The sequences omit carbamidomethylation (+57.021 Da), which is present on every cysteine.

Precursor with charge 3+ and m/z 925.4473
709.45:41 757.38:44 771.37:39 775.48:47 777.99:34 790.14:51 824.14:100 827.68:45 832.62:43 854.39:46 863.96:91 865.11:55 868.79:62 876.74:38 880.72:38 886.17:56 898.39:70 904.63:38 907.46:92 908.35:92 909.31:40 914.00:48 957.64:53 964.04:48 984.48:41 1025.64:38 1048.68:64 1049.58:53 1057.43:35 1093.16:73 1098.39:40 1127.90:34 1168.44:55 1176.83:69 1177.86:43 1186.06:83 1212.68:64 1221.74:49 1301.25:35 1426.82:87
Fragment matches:
824.14,y15(2+)
1426.82,y13
1048.68,y10
1049.58,y10 13C
775.48,y7
832.62,y8
880.72,y16(2+)
1057.43,b19(2+)
Best match: VRDALTTEQLGYSYQDTGNAWASAR picked at isotope +1
Probability correct: 55%
Not ruled out: VRDALTTEQLGYSYQDTGDAWASAR (confidence 5%)

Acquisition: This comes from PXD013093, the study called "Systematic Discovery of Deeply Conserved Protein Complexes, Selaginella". Sample organism: Selaginella moellendorffii. Recorded for this sample: run type: fraction series; material: green tissue; extract: native protein extract, size exclusion chromatography; fraction: SEC fraction 33. Proteins were digested with trypsin. The experiment used Orbitrap Fusion Lumos as its mass spectrometer. Fragment tolerance: 0.5 m/z.